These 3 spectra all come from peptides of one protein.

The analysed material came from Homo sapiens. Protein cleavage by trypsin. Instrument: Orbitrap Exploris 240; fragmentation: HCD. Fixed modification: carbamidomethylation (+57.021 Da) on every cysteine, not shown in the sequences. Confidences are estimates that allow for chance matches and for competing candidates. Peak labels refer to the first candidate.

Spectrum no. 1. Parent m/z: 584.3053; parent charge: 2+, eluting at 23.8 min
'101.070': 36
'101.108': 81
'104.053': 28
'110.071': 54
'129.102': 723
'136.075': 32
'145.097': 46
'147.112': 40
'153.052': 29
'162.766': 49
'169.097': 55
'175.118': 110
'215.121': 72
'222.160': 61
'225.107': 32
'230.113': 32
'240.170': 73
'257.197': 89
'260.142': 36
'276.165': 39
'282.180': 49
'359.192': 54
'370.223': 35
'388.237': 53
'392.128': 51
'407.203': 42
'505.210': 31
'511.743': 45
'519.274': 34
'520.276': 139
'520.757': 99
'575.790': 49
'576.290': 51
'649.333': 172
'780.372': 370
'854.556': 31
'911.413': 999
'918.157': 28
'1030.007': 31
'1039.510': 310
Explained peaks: 101.108 is a1 | 104.053 is immonium M | 175.118 is y1 | 240.170 is b2-NH3 | 257.197 is b2 | 260.142 is b4^2 | 276.165 is y2 | 370.223 is b3-H2O | 388.237 is b3 | 392.128 is int(MME) | 407.203 is y3 | 505.210 is int(MMEI) | 511.743 is y8-NH3^2 | 519.274 is b4 | 575.790 is prec-NH3^2 | 576.290 is prec-NH3^2 isotope | 649.333 is y5 | 780.372 is y6 | 911.413 is y7 | 1039.510 is y8
Candidate peptides:
- KKMMEIMTR (near certain)

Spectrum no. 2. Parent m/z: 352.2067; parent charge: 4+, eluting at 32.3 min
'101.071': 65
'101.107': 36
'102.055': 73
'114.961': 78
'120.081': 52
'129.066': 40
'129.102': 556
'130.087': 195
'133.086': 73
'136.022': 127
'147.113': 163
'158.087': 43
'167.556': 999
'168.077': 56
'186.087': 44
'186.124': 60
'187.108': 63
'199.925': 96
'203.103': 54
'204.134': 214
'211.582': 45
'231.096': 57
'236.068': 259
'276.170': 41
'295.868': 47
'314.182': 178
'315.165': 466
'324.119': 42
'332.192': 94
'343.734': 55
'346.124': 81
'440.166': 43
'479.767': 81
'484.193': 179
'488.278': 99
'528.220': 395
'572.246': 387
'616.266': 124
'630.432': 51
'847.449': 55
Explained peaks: 101.071 is immonium Q | 101.107 is a1 | 102.055 is immonium E | 120.081 is immonium F | 129.102 is y1-H2O | 130.087 is y1-NH3 | 147.113 is y1 | 158.087 is y3-NH3^2 | 186.124 is y2-H2O | 187.108 is y2-NH3 | 204.134 is y2 | 276.170 is b2 | 314.182 is y3-H2O | 315.165 is y3-NH3 | 332.192 is y3 | 346.124 is int(TED) | 479.767 is b8-NH3^2 | 488.278 is b8^2 | 630.432 is b5
Candidate peptides:
- KFKLITEDVQGK (near certain)

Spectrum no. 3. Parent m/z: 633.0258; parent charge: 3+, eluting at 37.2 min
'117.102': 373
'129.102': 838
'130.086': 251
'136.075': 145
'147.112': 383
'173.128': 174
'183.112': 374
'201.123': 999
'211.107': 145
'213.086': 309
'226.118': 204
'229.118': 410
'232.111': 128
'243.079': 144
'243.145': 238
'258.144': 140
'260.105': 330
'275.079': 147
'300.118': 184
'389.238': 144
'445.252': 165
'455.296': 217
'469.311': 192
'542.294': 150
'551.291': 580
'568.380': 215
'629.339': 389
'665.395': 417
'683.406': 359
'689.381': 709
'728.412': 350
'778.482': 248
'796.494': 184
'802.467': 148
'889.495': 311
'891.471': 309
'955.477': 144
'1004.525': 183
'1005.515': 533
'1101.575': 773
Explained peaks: 129.102 is y1-H2O | 130.086 is y1-NH3 | 147.112 is y1 | 201.123 is a2 | 211.107 is b2-H2O | 213.086 is int(PD) | 229.118 is b2 | 243.145 is int(NK) | 258.144 is y2-H2O | 300.118 is int(PDS) | 389.238 is y3 | 445.252 is y8^2 | 455.296 is int(VNKL) | 469.311 is int(NKLI) | 551.291 is y10^2 | 665.395 is b6-H2O | 683.406 is b6 | 689.381 is y6 | 778.482 is b7-H2O | 796.494 is b7 | 802.467 is y7 | 889.495 is y8 | 1004.525 is y9 | 1101.575 is y10
Candidate peptides:
- EVVNKLIPDSIGKDIEK (near certain)

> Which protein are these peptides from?
Small ribosomal subunit protein eS1 (RPS3A, P61247).

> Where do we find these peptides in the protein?
KFKLITEDVQGK (83-94), KKMMEIMTR (166-174), EVVNKLIPDSIGKDIEK (183-199).

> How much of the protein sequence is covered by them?
They account for 38 of the protein's 264 residues (14%).